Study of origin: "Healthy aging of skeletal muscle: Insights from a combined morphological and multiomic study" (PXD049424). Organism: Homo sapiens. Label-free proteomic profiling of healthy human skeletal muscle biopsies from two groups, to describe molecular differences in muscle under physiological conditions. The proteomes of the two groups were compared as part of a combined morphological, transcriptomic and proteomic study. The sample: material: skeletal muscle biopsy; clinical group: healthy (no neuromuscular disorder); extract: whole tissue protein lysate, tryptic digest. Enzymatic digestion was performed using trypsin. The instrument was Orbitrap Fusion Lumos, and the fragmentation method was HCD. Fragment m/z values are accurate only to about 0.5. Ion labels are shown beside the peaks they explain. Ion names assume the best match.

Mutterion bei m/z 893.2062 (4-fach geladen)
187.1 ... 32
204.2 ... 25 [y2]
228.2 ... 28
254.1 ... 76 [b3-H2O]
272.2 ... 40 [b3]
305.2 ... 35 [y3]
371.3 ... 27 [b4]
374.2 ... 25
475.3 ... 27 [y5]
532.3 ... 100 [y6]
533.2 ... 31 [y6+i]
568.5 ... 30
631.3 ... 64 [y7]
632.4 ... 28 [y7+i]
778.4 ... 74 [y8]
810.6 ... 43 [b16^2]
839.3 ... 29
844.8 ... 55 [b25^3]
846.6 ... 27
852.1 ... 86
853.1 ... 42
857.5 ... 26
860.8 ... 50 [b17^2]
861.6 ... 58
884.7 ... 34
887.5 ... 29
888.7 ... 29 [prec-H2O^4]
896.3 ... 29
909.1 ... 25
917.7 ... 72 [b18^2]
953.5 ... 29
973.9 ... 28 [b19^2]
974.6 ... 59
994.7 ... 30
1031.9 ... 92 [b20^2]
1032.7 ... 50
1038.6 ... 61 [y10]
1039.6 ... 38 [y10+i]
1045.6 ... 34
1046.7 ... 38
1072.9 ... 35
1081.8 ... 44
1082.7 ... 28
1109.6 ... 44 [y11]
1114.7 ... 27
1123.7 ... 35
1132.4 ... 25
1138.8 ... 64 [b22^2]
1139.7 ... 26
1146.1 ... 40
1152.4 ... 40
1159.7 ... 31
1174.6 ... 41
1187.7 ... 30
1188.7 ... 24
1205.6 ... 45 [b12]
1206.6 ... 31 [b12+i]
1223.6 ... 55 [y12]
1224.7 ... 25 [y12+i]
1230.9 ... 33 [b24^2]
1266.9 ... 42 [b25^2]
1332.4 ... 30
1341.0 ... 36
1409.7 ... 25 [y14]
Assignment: ASIVPSTHHSTSPPGYTILDVDANAM[+15.9949]LFVGGLTGK
P(correct): 0.99
Could also be: none
PTMs: oxidation on M26 | Chemical formula: C158H249N41O51S | Bonds covered: 19 of 34 | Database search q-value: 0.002 | Source protein: Laminin subunit alpha-2 (LAMA2, P24043)